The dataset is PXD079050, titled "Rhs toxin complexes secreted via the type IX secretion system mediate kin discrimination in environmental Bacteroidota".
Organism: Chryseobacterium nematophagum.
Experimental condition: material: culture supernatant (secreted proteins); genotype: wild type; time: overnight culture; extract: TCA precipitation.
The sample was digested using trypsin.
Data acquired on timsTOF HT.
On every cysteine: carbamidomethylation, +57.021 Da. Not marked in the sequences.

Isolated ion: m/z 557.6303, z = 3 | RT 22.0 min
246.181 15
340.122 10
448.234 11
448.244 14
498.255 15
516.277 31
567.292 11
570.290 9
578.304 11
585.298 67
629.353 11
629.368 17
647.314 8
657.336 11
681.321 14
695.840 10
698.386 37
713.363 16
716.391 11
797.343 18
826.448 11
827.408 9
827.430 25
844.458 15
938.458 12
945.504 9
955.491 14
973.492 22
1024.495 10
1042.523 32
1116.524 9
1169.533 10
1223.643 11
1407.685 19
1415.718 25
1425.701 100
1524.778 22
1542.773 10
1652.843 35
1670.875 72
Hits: {"KQTGTISQQ[Deamidated]LHSDVK": 0.95}
Modifications: deamidation on Q9
Chemical formula: C70H119N21O26
Calculated monoisotopic mass: 1669.8635 Da
Mass error: +3.3 ppm
Cleavages seen: 11 of 14
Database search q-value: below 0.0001
Protein: Lipoprotein (D1632_13195, A0A3M7L8L6)
Position in protein: 307-321
Taxon: Chryseobacterium nematophagum
Measured neutral mass: 1669.869 Da
Peak identities: 1425.70 b13; 1670.88 parent; 585.30 y5; 698.39 y6; 1042.52 y9; 516.28 b5; 827.43 y7; 973.49 b9; 1524.78 b14; 1407.69 b13-H2O; 629.37 b6; 713.36 b13^2; 246.18 y2; 844.46 b8; 448.24 y4; 955.49 y8; 938.46 y8-NH3; 716.39 b7; 567.29 y5-H2O; 657.34 y12^2; 578.30 y10^2; 826.45 b8-H2O; 1223.64 b11; 1542.77 y14; 1024.50 y9-H2O; 945.50 a9; 647.31 b12-NH3^2